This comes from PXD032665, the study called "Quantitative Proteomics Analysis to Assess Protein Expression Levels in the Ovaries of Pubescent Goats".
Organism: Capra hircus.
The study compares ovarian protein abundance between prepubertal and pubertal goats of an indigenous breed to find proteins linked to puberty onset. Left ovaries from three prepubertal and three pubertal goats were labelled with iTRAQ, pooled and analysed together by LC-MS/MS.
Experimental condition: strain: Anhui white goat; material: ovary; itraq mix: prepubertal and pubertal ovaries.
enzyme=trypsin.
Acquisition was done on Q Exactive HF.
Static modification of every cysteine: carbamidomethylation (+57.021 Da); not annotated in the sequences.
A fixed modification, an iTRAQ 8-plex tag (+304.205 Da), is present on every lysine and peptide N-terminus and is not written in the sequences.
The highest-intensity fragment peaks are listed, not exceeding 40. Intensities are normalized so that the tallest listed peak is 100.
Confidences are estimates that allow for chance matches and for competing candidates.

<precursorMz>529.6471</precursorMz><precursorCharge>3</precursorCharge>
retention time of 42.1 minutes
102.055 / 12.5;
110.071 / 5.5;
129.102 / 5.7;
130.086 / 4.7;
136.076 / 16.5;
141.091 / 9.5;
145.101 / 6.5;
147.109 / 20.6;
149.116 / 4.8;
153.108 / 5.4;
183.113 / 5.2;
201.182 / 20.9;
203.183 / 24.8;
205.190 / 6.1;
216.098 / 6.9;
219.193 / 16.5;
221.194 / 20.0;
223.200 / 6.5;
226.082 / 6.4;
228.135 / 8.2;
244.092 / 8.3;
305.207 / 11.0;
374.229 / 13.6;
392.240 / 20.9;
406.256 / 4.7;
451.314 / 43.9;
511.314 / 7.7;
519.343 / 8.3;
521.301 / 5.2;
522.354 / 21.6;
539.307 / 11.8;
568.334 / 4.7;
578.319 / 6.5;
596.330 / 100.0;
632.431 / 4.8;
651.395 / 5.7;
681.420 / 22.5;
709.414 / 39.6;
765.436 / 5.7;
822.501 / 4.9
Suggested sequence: SFGILNEAK, almost certain
Mods: only the fixed ones
Molecular formula: C58[13C]14H119N17[15N]2O20
Monoisotopic mass: 1585.9289 Da
Error: -5.9 ppm
Backbone bonds with an ion: 8 of 8
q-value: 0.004
From protein: Laminin subunit alpha-2 (LAMA2, A0A452E6V7)
Measured neutral mass: 1585.919 Da
Residues whose order the peaks leave open: none
Explained peaks: {"E immonium": 102.055, "int(NE-CO)": 216.098, "int(NE-H2O)": 226.082, "int(LN)": 228.135, "int(NE)": 244.092, "b_1": 392.240, "y_1": 451.314, "a_2": 511.314, "b_2-H2O": 521.301, "y_2": 522.354, "b_2": 539.307, "a_3": 568.334, "b_3-H2O": 578.319, "b_3": 596.330, "y_3": 651.395, "a_4": 681.420, "b_4": 709.414, "y_4": 765.436, "b_5": 822.501}